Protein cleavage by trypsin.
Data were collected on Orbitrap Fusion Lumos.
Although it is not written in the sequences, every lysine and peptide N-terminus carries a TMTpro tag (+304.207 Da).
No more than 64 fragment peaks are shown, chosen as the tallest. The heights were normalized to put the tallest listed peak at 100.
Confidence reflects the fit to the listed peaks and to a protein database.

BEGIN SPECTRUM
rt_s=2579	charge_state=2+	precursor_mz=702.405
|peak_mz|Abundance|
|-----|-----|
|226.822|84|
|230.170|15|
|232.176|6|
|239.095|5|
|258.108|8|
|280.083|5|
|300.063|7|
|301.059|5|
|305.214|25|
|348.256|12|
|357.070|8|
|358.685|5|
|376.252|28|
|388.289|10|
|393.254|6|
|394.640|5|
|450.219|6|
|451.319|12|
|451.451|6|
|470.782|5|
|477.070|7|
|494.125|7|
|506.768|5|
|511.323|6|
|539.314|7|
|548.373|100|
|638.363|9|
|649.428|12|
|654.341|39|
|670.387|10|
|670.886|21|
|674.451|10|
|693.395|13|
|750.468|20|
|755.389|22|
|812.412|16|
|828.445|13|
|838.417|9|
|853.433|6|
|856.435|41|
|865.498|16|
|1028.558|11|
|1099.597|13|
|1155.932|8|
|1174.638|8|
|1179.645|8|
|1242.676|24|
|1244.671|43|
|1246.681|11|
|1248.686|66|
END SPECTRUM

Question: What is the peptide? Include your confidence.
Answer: AYDTTPK (99%)

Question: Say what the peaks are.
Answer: {"y(1)": 451.319, "y(2)": 548.373, "y(4)": 750.468, "y(5)": 865.498, "y(6)": 1028.558, "b(1)": 376.252, "b(2)": 539.314, "b(3)": 654.341, "b(4)": 755.389, "b(5)": 856.435, "a(1)": 348.256, "a(2)": 511.323, "a(5)": 828.445, "parent-H2O++": 693.395, "intact tag": 305.214}